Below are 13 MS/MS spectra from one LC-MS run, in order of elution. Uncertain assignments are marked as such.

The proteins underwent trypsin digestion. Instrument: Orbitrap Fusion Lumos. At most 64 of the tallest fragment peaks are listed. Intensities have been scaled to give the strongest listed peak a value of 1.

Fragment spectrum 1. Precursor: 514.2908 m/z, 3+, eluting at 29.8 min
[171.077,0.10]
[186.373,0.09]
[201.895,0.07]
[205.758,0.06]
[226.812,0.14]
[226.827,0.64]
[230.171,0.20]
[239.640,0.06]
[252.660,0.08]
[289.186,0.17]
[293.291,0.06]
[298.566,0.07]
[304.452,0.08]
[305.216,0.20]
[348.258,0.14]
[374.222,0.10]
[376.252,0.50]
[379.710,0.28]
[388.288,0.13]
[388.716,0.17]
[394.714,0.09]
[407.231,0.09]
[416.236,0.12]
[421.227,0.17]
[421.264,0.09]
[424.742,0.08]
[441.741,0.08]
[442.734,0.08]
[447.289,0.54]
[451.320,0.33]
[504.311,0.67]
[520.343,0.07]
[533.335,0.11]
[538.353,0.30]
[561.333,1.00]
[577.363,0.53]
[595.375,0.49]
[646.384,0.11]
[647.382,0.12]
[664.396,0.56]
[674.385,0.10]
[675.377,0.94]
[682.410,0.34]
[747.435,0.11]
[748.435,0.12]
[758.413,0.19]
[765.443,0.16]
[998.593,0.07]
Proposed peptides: no peptide assigned

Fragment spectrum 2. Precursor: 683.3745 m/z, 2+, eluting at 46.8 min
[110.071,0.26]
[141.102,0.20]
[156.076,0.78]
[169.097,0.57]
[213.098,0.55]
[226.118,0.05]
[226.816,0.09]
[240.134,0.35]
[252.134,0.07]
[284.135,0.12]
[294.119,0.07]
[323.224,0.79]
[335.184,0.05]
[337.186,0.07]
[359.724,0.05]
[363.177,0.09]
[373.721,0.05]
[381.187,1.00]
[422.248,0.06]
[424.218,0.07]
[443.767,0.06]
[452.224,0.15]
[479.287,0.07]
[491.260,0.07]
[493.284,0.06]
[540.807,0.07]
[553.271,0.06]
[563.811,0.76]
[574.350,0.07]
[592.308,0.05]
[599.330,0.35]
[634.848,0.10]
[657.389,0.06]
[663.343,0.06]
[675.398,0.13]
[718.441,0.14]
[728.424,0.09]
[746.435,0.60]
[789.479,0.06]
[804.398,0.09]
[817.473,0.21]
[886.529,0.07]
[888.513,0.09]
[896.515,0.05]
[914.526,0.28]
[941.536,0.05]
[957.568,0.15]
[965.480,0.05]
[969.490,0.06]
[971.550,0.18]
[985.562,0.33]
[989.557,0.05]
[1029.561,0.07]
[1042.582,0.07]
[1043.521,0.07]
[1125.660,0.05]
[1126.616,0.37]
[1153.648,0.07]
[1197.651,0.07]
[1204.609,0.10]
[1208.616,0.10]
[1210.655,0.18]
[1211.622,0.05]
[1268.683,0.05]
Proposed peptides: {"[TMTpro]-PAAPATTAPAGH": "99%"}
Matched peaks: {"381.187": "y4", "156.076": "y1", "213.098": "y2", "240.134": "int. AAP", "985.562": "b8", "914.526": "b7", "110.071": "Imm-H", "957.568": "a8", "452.224": "y5", "284.135": "y3", "363.177": "y4-H2O", "804.398": "y9-H2O", "886.529": "a7", "1153.648": "b10", "553.271": "y6", "896.515": "b7-H2O", "1125.660": "a10", "226.118": "int. PAG"}

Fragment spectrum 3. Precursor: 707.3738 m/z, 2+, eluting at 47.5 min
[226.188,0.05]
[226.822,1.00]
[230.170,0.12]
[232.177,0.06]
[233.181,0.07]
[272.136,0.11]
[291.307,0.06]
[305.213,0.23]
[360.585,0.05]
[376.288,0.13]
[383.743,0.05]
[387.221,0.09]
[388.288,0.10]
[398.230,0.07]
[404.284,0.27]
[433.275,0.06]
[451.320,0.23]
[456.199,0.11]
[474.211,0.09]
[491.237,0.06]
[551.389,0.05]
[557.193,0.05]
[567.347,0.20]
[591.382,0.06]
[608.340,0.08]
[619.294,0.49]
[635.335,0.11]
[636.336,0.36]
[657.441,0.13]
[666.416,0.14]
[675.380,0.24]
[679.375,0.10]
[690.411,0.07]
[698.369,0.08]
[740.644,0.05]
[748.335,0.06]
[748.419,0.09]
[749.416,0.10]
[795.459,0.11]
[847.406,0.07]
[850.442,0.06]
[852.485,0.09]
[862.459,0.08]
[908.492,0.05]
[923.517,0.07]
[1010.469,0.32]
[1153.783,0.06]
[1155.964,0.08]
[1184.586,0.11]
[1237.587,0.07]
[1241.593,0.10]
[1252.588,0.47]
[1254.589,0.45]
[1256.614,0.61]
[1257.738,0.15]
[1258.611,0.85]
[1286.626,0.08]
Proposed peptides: {"[TMTpro]-VYVEGAW[Oxidation]NR": "75%", "other": "25%"}
Matched peaks: {"619.294": "y5", "1010.469": "y8", "404.284": "b1", "305.213": "tag ion", "567.347": "b2", "666.416": "b3", "376.288": "a1", "795.459": "b4", "272.136": "y2-NH3", "474.211": "y3-NH3", "852.485": "b5", "698.369": "prec-H2O++", "923.517": "b6", "847.406": "y7", "491.237": "y3", "748.335": "y6"}

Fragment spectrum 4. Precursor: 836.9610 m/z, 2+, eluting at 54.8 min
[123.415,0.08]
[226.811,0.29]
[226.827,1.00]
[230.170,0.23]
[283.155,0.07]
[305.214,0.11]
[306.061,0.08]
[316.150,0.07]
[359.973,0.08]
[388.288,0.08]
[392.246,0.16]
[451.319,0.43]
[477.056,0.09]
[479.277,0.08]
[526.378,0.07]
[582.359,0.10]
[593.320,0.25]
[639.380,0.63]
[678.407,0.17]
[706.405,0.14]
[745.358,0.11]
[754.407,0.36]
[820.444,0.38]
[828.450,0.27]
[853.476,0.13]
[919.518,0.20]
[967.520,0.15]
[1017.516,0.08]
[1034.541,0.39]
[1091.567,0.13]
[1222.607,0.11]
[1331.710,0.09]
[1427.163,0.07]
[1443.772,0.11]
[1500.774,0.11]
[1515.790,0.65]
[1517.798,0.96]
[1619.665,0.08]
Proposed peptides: {"[TMTpro]-SSNLNVDGMK[TMTpro]": "99%"}
Matched peaks: {"639.380": "y3", "451.319": "y1", "1034.541": "b7", "820.444": "b5", "754.407": "y4", "828.450": "prec-NH3++", "593.320": "b3", "919.518": "b6", "678.407": "a4", "392.246": "b1", "967.520": "y6", "706.405": "b4", "853.476": "y5", "1091.567": "b8", "305.214": "tag ion", "1222.607": "b9", "582.359": "y2", "479.277": "b2", "1017.516": "b7-NH3"}

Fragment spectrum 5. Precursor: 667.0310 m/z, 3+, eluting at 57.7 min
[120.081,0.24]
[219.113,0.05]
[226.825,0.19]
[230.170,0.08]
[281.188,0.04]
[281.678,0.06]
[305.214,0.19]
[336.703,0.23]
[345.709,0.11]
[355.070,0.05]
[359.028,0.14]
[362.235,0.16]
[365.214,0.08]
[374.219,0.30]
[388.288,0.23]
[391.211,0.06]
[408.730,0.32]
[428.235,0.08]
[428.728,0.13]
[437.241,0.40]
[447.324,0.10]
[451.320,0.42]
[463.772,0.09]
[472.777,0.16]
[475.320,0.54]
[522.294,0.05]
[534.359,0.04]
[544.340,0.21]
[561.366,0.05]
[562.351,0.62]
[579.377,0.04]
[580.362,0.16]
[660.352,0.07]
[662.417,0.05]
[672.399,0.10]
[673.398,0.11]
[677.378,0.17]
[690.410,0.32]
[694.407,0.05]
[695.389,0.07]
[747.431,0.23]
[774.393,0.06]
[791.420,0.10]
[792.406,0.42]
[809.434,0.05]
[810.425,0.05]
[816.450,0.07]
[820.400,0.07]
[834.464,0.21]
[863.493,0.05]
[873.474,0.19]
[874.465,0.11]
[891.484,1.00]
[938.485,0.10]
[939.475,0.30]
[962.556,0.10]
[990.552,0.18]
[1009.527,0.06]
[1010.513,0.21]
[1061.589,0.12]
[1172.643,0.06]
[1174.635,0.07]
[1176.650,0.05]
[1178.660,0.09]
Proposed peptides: unidentified

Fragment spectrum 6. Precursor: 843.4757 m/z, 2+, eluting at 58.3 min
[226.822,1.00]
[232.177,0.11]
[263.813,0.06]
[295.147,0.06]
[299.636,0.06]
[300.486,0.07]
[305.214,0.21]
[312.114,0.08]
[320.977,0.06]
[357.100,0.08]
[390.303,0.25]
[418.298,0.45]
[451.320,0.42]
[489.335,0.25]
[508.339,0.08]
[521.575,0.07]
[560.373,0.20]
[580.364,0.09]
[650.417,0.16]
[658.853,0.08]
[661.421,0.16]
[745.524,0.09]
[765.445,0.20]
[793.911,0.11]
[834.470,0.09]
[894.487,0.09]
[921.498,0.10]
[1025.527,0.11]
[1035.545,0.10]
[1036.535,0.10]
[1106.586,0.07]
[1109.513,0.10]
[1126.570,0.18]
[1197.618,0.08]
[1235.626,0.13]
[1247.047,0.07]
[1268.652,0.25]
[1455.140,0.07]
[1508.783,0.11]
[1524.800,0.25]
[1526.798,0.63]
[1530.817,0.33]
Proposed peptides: {"[TMTpro]-IAATMENAQ[Deamidated]K[TMTpro]": "95%", "[TMTpro]-IAATMEN[Deamidated]AQK[TMTpro]": "5%"}
Localization is not certain.
Matched peaks, taking the likeliest candidate: {"418.298": "b1", "451.320": "y1", "390.303": "a1", "489.335": "b2", "1268.652": "y9", "305.214": "tag ion", "765.445": "y4", "560.373": "b3", "1126.570": "y7", "661.421": "b4", "1235.626": "b9", "1025.527": "y6", "921.498": "b6", "1035.545": "b7", "894.487": "y5", "834.470": "prec-H2O++", "580.364": "y2", "1197.618": "y8", "1106.586": "b8"}

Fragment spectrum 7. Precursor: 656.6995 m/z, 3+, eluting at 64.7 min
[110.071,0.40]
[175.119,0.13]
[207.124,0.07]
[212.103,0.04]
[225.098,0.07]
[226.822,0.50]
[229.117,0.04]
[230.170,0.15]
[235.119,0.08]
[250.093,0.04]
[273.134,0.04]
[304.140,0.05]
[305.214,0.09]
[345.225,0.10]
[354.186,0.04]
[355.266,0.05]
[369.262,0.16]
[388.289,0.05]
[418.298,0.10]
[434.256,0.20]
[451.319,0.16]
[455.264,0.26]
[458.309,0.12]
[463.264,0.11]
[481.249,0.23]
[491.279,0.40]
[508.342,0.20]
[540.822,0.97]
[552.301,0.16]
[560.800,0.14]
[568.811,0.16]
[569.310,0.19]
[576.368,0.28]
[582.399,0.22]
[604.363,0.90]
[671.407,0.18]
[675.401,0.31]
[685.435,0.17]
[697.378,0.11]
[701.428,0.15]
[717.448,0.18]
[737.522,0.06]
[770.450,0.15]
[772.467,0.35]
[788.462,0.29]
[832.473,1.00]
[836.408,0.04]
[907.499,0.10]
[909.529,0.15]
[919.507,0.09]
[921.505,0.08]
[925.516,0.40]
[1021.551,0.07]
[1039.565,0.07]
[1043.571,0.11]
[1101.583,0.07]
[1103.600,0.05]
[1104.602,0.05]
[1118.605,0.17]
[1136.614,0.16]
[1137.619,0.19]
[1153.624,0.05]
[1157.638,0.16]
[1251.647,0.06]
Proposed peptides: {"[TMTpro]-EGLIDPNH[Oxidation]SVQIGIR": "70%", "other": "30%"}
Matched peaks: {"832.473": "b5", "604.363": "b3", "110.071": "Imm-H", "491.279": "b2", "925.516": "y8", "772.467": "y7", "576.368": "a3", "434.256": "b1", "1137.619": "y10 isotope", "569.310": "y10++ isotope", "717.448": "b4", "1118.605": "y10-H2O", "685.435": "y6", "568.811": "y10++", "1136.614": "y10", "175.119": "y1", "458.309": "y4", "463.264": "y8++", "1043.571": "b7", "345.225": "y3", "305.214": "tag ion", "1021.551": "y9-H2O", "1039.565": "y9", "1251.647": "y11", "212.103": "int. PN", "229.117": "int. ID"}

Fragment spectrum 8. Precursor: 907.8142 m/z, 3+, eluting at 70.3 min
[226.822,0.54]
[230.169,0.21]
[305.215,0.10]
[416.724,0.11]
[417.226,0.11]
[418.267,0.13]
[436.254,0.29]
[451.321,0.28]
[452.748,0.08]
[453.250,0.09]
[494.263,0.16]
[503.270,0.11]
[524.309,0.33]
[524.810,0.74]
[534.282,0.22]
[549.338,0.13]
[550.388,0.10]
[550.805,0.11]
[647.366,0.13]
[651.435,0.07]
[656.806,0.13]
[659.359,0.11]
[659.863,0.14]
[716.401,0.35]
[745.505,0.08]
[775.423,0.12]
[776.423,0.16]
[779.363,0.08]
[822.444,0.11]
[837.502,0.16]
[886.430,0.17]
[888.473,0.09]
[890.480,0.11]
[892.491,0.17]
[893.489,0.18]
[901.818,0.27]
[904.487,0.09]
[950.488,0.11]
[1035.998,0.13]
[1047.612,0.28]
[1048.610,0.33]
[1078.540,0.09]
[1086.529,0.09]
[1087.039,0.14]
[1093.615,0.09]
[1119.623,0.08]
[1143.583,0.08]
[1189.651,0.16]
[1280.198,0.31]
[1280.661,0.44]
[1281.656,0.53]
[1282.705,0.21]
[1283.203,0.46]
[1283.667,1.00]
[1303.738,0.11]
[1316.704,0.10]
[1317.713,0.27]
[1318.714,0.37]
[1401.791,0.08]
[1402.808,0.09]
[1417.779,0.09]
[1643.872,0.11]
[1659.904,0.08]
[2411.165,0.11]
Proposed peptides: {"[TMTpro]-MISGQEQPDSGTITLGETVK[TMTpro] with a sodium ion in place of a proton (+21.982 Da); the site is not settled": "40%", "other": "60%"}
Matched peaks: {"436.254": "b1", "451.321": "y1", "901.818": "prec-H2O+++", "837.502": "y5", "1087.039": "y18++", "549.338": "b2", "822.444": "y13++", "1643.872": "y13", "950.488": "b6", "305.215": "tag ion", "550.388": "y2", "1078.540": "b7", "1143.583": "y19++", "651.435": "y3"}

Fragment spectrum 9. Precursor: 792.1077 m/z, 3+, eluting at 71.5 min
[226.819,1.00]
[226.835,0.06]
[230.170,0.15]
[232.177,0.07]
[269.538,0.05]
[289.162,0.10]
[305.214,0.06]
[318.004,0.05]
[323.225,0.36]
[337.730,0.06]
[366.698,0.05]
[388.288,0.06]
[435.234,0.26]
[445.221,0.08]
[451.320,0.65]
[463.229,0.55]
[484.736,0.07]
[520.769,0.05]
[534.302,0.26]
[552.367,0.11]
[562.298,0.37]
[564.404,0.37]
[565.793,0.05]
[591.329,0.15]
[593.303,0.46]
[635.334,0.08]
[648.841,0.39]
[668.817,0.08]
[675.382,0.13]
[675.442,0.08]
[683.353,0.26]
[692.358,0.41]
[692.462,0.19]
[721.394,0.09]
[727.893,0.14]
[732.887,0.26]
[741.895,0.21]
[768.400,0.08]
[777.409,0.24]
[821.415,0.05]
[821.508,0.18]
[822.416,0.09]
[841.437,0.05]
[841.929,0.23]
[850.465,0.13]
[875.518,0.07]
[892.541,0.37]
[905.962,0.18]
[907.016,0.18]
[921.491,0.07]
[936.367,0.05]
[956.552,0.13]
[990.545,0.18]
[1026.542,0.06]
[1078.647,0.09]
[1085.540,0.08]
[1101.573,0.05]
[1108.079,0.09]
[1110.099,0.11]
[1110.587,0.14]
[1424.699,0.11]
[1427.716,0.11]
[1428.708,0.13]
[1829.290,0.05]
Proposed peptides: {"[TMTpro]-Q[Ammonia-loss]LTHVLSDDSVAEQLK[TMTpro]": "65%", "other": "35%"}
Matched peaks: {"451.320": "y1", "692.358": "b10++", "648.841": "b9++", "892.541": "y5", "564.404": "y2", "732.887": "b11-H2O++", "683.353": "b10-H2O++", "777.409": "b12++", "841.929": "b13++", "741.895": "b11++", "692.462": "y3", "821.508": "y4", "905.962": "b14++", "591.329": "b8++", "1078.647": "y7", "768.400": "b12-H2O++", "675.442": "y3-NH3", "875.518": "y5-NH3", "305.214": "tag ion"}

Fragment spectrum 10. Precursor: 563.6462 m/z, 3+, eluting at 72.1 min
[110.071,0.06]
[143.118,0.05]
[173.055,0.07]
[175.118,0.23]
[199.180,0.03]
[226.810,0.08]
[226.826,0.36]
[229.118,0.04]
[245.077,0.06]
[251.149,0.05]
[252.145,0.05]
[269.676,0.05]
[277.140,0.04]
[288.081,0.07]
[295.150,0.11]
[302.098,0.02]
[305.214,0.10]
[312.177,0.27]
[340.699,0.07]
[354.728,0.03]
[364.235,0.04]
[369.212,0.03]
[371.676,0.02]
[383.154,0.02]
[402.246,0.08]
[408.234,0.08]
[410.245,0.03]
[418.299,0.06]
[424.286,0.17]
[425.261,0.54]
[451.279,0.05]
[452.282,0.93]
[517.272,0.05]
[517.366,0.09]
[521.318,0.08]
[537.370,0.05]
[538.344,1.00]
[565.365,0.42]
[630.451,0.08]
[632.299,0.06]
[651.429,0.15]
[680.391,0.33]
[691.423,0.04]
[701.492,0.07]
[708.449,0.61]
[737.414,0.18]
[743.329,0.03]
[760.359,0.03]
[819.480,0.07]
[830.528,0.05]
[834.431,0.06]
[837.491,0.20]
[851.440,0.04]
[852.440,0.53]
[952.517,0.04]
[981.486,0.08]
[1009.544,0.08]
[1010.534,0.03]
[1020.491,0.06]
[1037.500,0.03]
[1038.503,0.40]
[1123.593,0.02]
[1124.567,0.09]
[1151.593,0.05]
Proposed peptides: {"[TMTpro]-FIDGDEGILLHR": "99%"}
Matched peaks: {"538.344": "y4", "452.282": "b1", "708.449": "y6", "425.261": "y3", "852.440": "b5", "565.365": "b2", "1038.503": "b7", "680.391": "b3", "312.177": "y2", "175.118": "y1", "837.491": "y7", "737.414": "b4", "424.286": "a1", "651.429": "y5", "295.150": "y2-NH3", "305.214": "tag ion", "1124.567": "y10", "1009.544": "y9", "981.486": "b6", "408.234": "y3-NH3", "521.318": "y4-NH3", "819.480": "y7-H2O", "288.081": "int. DGD", "173.055": "int. DG", "834.431": "b5-H2O", "110.071": "Imm-H", "1020.491": "b7-H2O", "245.077": "int. DE", "1151.593": "b8", "269.676": "y4++", "251.149": "int. LH", "537.370": "a2", "364.235": "int. LLH", "691.423": "y6-NH3", "952.517": "y8", "229.118": "int. ID", "410.245": "y7-H2O++", "354.728": "y6++", "1123.593": "a8", "302.098": "int. GDE"}

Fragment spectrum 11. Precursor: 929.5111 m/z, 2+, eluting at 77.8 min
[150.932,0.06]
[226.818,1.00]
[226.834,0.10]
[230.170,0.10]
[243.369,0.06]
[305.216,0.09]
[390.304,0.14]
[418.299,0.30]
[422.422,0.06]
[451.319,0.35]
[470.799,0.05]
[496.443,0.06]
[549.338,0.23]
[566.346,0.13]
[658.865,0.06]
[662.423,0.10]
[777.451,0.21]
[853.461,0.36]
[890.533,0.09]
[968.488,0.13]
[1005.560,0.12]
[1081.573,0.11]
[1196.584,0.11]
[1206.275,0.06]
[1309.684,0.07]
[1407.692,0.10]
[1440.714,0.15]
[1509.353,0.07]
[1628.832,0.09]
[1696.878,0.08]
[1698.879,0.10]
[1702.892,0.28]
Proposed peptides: {"[TMTpro]-IMIDLDGTEN[Deamidated]K[TMTpro]": "99%"}
Matched peaks: {"853.461": "y5", "451.319": "y1", "418.299": "b1", "549.338": "b2", "777.451": "b4", "1440.714": "y10", "390.304": "a1", "566.346": "y2", "968.488": "y6", "1005.560": "b6", "1196.584": "y8", "1081.573": "y7", "662.423": "b3", "1407.692": "b10", "305.216": "tag ion", "890.533": "b5", "1309.684": "y9"}

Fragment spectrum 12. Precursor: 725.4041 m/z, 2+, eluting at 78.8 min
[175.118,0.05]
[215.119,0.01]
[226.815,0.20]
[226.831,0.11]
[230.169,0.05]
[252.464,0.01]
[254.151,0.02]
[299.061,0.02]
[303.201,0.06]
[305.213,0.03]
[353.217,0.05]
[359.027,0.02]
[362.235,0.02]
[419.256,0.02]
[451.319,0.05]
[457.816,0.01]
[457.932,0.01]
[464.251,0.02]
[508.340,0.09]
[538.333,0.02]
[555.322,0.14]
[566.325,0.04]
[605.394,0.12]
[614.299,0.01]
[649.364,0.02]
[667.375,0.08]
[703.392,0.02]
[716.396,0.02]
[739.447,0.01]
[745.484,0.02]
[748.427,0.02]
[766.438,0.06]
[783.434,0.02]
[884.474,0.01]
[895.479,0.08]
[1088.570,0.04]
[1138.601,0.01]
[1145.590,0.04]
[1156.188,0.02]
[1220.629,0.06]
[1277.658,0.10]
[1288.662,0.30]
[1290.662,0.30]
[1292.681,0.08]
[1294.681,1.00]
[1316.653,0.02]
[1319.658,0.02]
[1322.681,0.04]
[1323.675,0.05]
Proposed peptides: {"[TMTpro]-GGFTVELN[Ammonia-loss]GIR": "70%", "other": "30%"}
Matched peaks: {"555.322": "y5", "895.479": "b6", "667.375": "b4", "766.438": "b5", "175.118": "y1", "1088.570": "y10", "566.325": "b3", "305.213": "tag ion", "649.364": "b4-H2O", "419.256": "b2", "783.434": "y7", "748.427": "b5-H2O", "716.396": "prec-H2O++", "362.235": "b1", "538.333": "a3", "884.474": "y8"}

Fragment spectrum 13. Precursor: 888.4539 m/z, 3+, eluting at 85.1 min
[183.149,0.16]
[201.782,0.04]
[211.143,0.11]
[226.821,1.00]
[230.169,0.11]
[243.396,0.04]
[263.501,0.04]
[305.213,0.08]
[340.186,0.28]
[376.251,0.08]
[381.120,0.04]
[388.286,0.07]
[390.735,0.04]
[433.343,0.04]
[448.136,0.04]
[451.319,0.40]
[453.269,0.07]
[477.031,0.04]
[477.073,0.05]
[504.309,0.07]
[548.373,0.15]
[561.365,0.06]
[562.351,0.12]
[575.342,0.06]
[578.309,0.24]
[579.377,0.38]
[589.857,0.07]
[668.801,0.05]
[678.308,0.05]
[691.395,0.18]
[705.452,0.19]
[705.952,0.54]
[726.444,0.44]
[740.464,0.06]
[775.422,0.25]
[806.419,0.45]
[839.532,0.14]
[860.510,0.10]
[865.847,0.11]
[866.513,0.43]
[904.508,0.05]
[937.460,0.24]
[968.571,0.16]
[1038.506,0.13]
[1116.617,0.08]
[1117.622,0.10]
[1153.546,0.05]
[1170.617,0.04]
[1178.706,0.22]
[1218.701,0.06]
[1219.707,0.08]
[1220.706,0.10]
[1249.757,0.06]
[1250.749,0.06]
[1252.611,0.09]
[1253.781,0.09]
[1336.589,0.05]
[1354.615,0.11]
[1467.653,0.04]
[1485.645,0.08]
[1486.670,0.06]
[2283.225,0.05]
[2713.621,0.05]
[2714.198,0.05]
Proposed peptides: {"[TMTpro]-SGEIDMTN[Deamidated]NSMPIELFQK[TMTpro]": "80%", "[TMTpro]-SGEIDMTNN[Deamidated]SMPIELFQK[TMTpro]": "15%"}
Localization is not certain.
Matched peaks, taking the likeliest candidate: {"806.419": "b5", "726.444": "y3", "451.319": "y1", "579.377": "y2", "340.186": "int. PIE", "578.309": "b3", "937.460": "b6", "1178.706": "y7", "691.395": "b4", "968.571": "y5", "839.532": "y4", "1038.506": "b7", "562.351": "y2-NH3", "1354.615": "b10", "305.213": "tag ion", "1485.645": "b11", "589.857": "y7++", "453.269": "int. PIEL", "561.365": "y2-H2O", "1336.589": "b10-H2O"}